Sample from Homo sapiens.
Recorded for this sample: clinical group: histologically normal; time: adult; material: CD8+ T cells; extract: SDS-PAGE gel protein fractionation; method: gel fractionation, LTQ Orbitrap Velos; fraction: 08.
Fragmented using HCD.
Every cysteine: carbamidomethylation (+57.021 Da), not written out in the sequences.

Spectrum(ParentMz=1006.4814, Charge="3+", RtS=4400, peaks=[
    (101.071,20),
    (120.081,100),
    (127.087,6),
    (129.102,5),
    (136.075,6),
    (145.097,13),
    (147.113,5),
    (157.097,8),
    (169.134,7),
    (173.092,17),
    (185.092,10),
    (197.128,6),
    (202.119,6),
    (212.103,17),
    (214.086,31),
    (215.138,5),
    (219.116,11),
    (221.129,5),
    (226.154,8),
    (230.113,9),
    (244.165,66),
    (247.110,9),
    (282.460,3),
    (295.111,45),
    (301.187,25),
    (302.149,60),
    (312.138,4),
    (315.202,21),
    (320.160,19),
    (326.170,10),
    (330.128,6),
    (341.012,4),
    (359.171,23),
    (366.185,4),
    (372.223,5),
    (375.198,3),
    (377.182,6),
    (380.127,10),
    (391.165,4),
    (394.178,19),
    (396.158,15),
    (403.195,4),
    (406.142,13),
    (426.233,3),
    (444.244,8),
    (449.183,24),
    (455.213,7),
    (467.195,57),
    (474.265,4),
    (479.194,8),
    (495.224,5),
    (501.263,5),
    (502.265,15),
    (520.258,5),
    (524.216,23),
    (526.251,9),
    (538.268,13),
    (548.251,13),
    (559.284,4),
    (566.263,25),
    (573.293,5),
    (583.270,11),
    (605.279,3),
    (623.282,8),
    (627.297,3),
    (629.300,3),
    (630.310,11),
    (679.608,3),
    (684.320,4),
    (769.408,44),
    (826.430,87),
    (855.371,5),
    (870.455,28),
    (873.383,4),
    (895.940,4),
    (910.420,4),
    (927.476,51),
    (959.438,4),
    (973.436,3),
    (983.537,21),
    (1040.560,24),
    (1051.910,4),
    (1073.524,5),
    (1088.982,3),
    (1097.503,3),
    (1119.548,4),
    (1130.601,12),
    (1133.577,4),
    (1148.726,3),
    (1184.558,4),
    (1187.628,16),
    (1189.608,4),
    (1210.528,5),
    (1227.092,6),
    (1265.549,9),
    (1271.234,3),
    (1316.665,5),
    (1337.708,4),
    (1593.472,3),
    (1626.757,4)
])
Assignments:
301.187	y3
372.223	y4
501.263	y5
630.310	y6
826.430	y8
927.476	y9
1040.560	y10
1187.628	y11
1316.665	y12
173.092	b2
320.160	b3
467.195	b4
566.263	b5
623.282	b6
873.383	b8
302.149	b3-H2O
403.195	b4-CH4SO
449.183	b4-H2O
502.265	b5-CH4SO
548.251	b5-H2O
559.284	b6-CH4SO
605.279	b6-H2O
855.371	b8-H2O
583.270	b11-H2O++
145.097	a2
538.268	a5
129.102	int(VG-CO)
157.097	int(VG)
169.134	int(PV-CO)
197.128	int(PV)
215.138	int(LT)
219.116	int(M[Oxidation]V-CO)
226.154	int(PK)
247.110	int(M[Oxidation]V)
295.111	int(FM[Oxidation])
326.170	int(PVE)
330.128	int(EEA)
391.165	int(M[Oxidation]VGS)
394.178	int(FM[Oxidation]V)
396.158	int(TFM[Oxidation])
426.233	int(EAPK)
455.213	int(PVEE)
495.224	int(TFM[Oxidation]V)
526.251	int(PVEEA)
120.081	imm F
136.075	imm Y
Proposed sequence: ATFM[Oxidation]VGSYGPRPEEYEFLTPVEEAPKG [0.99]
From protein: Rho GDP-dissociation inhibitor 2 (ARHGDIB, P52566); Taxon: Homo sapiens; Observed mass: 3016.422 Da; Residues whose order the peaks leave open: A1-T2, S7-Y8, G9-Y15, P20-V21, P25-G27